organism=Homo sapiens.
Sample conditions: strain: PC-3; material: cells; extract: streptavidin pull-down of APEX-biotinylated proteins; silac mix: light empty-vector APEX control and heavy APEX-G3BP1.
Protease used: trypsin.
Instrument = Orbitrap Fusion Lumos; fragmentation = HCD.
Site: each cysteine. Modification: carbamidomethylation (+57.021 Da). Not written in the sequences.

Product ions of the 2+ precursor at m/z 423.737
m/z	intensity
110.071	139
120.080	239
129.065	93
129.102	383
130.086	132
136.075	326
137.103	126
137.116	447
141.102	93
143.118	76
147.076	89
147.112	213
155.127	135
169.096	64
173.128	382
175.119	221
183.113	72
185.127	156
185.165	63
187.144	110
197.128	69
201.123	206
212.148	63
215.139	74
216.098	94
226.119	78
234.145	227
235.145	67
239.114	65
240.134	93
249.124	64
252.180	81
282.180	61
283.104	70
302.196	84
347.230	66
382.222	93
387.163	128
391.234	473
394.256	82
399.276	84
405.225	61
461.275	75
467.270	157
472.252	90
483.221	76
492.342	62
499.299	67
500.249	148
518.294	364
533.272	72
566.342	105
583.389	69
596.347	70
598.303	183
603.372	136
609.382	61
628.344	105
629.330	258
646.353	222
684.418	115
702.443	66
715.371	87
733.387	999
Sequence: ISQGNISK (high)
PTMs: none
Molecular formula: C35H63N11O13
Monoisotopic mass: 845.4607 Da
Matched intensity: 44%
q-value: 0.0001
From protein: Signal recognition particle subunit SRP72 (SRP72, O76094)
Measured neutral mass: 845.459 Da
Residues whose order the peaks leave open: none
Peak labels: 129.102 [y1-H2O]; 130.086 [y1-NH3]; 147.112 [y1]; 173.128 [a2]; 183.113 [b2-H2O]; 201.123 [b2]; 234.145 [y2]; 347.230 [y3]; 387.163 [internal SQGN]; 461.275 [y4]; 472.252 [a5]; 483.221 [b5-NH3]; 500.249 [b5]; 518.294 [y5]; 628.344 [y6-H2O]; 629.330 [y6-NH3]; 646.353 [y6]; 715.371 [y7-H2O]; 733.387 [y7]